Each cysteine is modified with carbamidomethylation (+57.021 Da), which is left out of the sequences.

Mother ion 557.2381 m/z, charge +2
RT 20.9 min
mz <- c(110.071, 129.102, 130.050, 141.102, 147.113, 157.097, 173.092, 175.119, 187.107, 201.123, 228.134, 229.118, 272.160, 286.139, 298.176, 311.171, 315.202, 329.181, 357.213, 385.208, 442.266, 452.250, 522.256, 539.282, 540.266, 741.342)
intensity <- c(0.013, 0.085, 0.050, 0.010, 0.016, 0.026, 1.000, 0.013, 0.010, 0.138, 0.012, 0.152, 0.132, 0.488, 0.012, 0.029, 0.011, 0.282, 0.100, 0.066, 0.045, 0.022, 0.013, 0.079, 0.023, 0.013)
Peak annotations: {"y1-18": 129.102, "y1": 147.113, "y7": 741.342}
Proposed sequence: EDQSGTSFDK
Probability: 0.60
Also possible: other, probability 0.40
Precursor neutral mass: 1112.462 Da

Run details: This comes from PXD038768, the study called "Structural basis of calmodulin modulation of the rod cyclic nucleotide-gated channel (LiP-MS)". Species sampled: Bos taurus. The sample was digested using trypsin. The spectra come from Orbitrap Exploris 480, and fragmentation was by HCD.